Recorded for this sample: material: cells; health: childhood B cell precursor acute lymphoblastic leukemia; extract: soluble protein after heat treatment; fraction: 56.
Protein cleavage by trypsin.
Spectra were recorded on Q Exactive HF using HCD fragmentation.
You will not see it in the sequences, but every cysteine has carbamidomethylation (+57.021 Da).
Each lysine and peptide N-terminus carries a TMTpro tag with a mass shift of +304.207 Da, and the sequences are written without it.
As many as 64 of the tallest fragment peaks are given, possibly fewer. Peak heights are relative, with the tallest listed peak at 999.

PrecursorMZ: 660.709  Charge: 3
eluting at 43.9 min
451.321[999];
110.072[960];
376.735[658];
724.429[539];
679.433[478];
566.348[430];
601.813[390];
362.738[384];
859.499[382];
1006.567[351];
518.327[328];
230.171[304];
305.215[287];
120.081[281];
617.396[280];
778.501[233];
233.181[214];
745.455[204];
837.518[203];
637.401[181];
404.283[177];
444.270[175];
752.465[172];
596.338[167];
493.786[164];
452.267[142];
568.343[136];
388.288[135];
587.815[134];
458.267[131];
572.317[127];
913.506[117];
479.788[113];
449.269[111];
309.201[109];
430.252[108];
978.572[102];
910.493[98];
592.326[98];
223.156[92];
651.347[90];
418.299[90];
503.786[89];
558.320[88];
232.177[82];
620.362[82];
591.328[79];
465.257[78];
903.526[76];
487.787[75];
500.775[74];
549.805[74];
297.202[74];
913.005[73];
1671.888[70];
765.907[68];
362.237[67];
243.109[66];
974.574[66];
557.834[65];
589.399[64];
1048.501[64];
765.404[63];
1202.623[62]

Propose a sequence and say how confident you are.
VNVQNFHISWK
Estimated confidence: good

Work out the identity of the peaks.
451.321 = y1, 637.401 = y2, 724.429 = y3, 837.518 = y4, 974.574 = y5, 487.787 = y5^2, 404.283 = b1, 518.327 = b2, 617.396 = b3, 745.455 = b4, 859.499 = b5, 1006.567 = b6, 572.317 = b7^2, 589.399 = a3, 978.572 = a6, 243.109 = internal QN, 110.072 = imm H, 120.081 = imm F, 305.215 = whole tag

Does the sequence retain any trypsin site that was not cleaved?
It has none.

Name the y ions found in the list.
y1, y2, y3, y4 and y5.

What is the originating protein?
Alpha-actinin-4 (ACTN4, O43707), residues 183 to 193.

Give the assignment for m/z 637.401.
Identity of m/z 637.401: y2 - the last 2 residues (WK), charge 1+.